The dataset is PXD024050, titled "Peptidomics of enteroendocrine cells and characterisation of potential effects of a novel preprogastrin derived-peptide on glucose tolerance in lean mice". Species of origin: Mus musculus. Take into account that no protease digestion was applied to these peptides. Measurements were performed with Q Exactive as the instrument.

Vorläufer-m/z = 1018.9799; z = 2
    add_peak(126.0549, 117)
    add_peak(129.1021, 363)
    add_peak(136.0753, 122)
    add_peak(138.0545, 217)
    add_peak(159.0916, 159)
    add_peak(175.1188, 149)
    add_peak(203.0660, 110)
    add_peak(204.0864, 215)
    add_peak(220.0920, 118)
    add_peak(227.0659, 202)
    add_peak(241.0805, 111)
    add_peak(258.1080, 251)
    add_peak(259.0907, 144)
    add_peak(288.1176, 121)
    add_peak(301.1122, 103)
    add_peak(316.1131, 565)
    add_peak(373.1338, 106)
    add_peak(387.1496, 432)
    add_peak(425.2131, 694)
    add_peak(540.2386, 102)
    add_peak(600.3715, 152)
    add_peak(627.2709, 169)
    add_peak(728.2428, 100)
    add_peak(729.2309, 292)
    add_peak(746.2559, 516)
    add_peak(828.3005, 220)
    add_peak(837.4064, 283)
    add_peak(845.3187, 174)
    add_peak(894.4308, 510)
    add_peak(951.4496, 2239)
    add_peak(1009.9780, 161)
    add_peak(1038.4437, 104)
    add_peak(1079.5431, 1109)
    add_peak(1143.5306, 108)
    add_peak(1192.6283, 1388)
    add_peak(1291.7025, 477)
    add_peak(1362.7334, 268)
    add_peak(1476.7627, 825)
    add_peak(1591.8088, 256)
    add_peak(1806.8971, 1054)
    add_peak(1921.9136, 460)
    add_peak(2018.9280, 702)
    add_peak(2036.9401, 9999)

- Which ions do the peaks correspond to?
  y1 = 175.1188, y3 = 425.2131, y4 = 540.2386, y5 = 627.2709, y7 = 837.4064, y8 = 894.4308, y9 = 951.4496, y10 = 1079.5431, y11 = 1192.6283, y12 = 1291.7025, y13 = 1362.7334, y14 = 1476.7627, y15 = 1591.8088, y17 = 1806.8971, y18 = 1921.9136, b7 = 746.2559, b8 = 845.3187, b11 = 1143.5306, b7-H2O = 728.2428, b7-NH3 = 729.2309, b8-NH3 = 828.3005, a2 = 203.0660, precursor-H2O++ = 1009.9780, precursor = 2036.9401, internal-DNA = 301.1122, imm Y = 136.0753

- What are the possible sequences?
  DDSQDNAVLKGGPLSDSYR (secure, 99%)

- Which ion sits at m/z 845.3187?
  The m/z 845.3187 peak is b8, meaning the first 8 residues (DDSQDNAV), charge 1+.

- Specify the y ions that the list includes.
  y1, y3, y4, y5, y7, y8, y9, y10, y11, y12, y13, y14, y15, y17 and y18.

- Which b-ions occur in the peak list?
  b7, b8 and b11.

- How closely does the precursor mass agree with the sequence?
  The error is +0.3 ppm, given a calculated m/z of 1018.9796.